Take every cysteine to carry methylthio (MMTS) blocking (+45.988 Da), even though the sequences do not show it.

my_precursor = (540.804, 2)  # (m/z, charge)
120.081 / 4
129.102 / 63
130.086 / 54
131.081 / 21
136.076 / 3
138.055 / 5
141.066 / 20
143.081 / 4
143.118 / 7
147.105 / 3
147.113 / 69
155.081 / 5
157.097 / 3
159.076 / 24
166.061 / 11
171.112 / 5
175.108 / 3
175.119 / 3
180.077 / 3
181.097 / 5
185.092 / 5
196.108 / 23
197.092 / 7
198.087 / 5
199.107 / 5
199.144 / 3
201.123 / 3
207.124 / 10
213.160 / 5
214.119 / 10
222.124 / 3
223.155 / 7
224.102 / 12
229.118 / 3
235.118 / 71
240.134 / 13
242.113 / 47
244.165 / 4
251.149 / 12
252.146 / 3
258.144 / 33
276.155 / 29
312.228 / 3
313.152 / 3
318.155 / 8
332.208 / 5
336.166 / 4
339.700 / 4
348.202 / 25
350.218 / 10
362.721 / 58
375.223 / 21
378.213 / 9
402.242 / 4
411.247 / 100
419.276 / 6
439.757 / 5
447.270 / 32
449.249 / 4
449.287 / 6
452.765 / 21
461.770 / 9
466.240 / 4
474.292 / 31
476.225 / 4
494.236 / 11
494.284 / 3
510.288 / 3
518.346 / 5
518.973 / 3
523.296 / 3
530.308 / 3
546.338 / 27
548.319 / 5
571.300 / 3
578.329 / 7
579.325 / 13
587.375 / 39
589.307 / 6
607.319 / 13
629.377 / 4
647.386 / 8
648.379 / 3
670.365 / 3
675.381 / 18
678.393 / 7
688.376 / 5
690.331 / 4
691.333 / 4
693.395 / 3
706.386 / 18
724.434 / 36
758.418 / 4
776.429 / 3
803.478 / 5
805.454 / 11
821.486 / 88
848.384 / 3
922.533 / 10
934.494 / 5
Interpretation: GTTPHIVVEK
Estimated confidence: very high
Alternative assignments: nothing close
PTMs: none
Elemental formula: C48H81N13O15
Bond coverage: 8 of 9
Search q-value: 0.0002
Source protein: Uncharacterized protein (AXG93_1823s1020, A0A176VWK6)
Residues: 1571-1580
Species: Marchantia polymorpha
Annotation:
129.102: y(1)-H2O
130.086: y(1)-NH3
131.081: a(2)
141.066: b(2)-H2O
147.113: y(1)
159.076: b(2)
171.112: internal-TP-CO
181.097: internal-TP-H2O
199.107: internal-TP
199.144: internal-VV
201.123: internal-VE-CO
207.124: internal-PH-CO
213.160: internal-IV
223.155: internal-HI-CO
229.118: internal-VE
235.118: internal-PH
242.113: b(3)-H2O
251.149: internal-HI
258.144: y(2)-H2O
276.155: y(2)
312.228: internal-IVV
318.155: internal-TPH-H2O
336.166: internal-TPH
348.202: internal-PHI
350.218: internal-HIV
362.721: y(6)^2
375.223: y(3)
402.242: y(7)-H2O^2
411.247: y(7)^2
447.270: internal-PHIV
449.249: internal-TPHI
449.287: internal-HIVV
452.765: y(8)-H2O^2
461.770: y(8)^2
466.240: a(5)
474.292: y(4)
476.225: b(5)-H2O
494.236: b(5)
546.338: internal-PHIVV
579.325: a(6)
587.375: y(5)
589.307: b(6)-H2O
607.319: b(6)
675.381: internal-PHIVVE
678.393: a(7)
688.376: b(7)-H2O
706.386: b(7)
724.434: y(6)
803.478: y(7)-H2O
805.454: b(8)
821.486: y(7)
922.533: y(8)
934.494: b(9)

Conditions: Sample source (organism): Marchantia polymorpha. Cleaved with trypsin. MS/MS on Orbitrap Exploris 480, fragmentation by HCD.